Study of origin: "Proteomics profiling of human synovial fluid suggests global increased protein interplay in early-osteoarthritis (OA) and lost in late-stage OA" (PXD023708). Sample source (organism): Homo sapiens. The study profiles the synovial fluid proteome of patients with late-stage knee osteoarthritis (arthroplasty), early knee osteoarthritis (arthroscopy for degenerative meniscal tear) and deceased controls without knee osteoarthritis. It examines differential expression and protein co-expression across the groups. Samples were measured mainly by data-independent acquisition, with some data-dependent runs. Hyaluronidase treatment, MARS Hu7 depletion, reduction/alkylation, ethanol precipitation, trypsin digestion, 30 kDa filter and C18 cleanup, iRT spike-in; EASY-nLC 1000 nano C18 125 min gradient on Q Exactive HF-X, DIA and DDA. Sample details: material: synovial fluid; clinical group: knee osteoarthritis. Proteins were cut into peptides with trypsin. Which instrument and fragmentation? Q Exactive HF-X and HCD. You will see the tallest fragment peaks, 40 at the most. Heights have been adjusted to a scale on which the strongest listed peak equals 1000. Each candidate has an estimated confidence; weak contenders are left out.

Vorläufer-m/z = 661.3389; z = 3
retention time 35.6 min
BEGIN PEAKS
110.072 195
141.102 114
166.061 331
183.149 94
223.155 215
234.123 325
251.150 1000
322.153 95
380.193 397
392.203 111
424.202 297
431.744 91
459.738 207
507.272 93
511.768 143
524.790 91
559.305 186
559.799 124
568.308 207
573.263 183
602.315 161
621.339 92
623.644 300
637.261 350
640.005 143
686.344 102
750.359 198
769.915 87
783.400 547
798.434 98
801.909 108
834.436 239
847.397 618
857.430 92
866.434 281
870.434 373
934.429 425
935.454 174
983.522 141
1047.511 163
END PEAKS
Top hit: LHELQEK(cam)LSPLGEEM(ox)R (more likely than not) or LHELQE(cam)KLSPLGEEM(ox)R (less likely)
The doubt is over which residue is modified.
Precursor neutral mass: 1980.995 Da
Labelled peaks under the best match: b2+ = 251.150; y7+ = 847.397; y7-CH4SO+ = 783.400; y8+ = 934.429; b3+ = 380.193; y8-CH4SO+ = 870.434; y5+ = 637.261; y15+++ = 623.644; y7++ = 424.202; y14++ = 866.434; y14-CH4SO++ = 834.436; a2+ = 223.155; b7-NH3++ = 459.738; b9++ = 568.308; immonium H = 110.072; b9-H2O++ = 559.305; y5-CH4SO+ = 573.263; y9+ = 1047.511; parent-CH4SO+++ = 640.005; b9-NH3++ = 559.799; y7-CH4SO++ = 392.203; y13++ = 801.909; y6-CH4SO+ = 686.344; y2+ = 322.153; y14-H2O++ = 857.430; b5+ = 621.339; b8++ = 524.790; y13-CH4SO++ = 769.915